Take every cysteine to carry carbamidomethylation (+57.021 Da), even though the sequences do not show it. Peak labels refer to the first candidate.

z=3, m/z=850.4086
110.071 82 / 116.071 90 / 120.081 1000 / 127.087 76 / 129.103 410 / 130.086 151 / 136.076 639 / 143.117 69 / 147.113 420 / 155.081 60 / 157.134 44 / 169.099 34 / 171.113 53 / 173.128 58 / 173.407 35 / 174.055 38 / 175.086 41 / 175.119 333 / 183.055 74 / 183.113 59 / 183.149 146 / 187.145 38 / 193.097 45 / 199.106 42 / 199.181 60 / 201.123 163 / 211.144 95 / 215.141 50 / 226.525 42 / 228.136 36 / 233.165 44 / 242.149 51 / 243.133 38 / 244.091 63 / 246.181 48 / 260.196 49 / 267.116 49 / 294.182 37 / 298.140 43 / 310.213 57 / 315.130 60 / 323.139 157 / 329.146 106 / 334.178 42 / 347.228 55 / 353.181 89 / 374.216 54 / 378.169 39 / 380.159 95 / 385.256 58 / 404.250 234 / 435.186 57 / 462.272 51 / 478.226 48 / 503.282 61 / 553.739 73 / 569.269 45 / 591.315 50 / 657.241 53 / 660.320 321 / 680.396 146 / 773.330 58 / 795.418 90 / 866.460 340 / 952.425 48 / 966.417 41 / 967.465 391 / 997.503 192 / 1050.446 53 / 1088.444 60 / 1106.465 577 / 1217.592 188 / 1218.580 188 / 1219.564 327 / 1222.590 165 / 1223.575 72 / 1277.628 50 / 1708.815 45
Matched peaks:
m/z 147.11: y1 +K
m/z 246.18: y2 +V
m/z 347.23: y3 +T
m/z 404.25: y4 +G
m/z 680.40: y6 +YL
m/z 795.42: y7 +D
m/z 866.46: y8 +A
m/z 997.50: y9 +M
m/z 1217.59: y11 +GY
m/z 773.33: b7
m/z 1106.47: b10 +FEG
m/z 553.74: b10++
m/z 1219.56: b11 +I
m/z 129.10: y1-H2O
m/z 130.09: y1-NH3
m/z 169.10: b3-H2O++
m/z 378.17: b7-H2O++
m/z 1088.44: b10-H2O
m/z 143.12: int(GI-CO)
m/z 171.11: int(GI)
m/z 173.13: int(TV-CO)
m/z 183.11: int(TV-H2O)
m/z 201.12: int(TV)
m/z 334.18: int(LGY)
m/z 120.08: immonium F
m/z 136.08: immonium Y
Best candidate: KPETDDSFEGILGYMADYLGTVK, 0.99
Modifications: none
Calculated mass: 2548.2043 Da
Precursor mass error: -0.1 ppm
Explained intensity: 57%
Bond coverage: 12 of 22
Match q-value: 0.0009
Precursor neutral mass: 2548.204 Da
Order not shown by the fragments: K1-S7, F8-G10, G13-Y14, Y18-L19

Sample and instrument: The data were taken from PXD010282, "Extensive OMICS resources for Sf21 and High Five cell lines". The study covers Spodoptera frugiperda and Trichoplusia ni. Recorded for this sample: strain: Sf21; material: cells; extract: tryptic peptides, high pH reversed-phase prefractionated; method: MaxQuant Andromeda peak list, HCD FTMS. Digestion was done with trypsin. Fragment peaks have been charge-reduced to 1+ wherever their charge could be determined.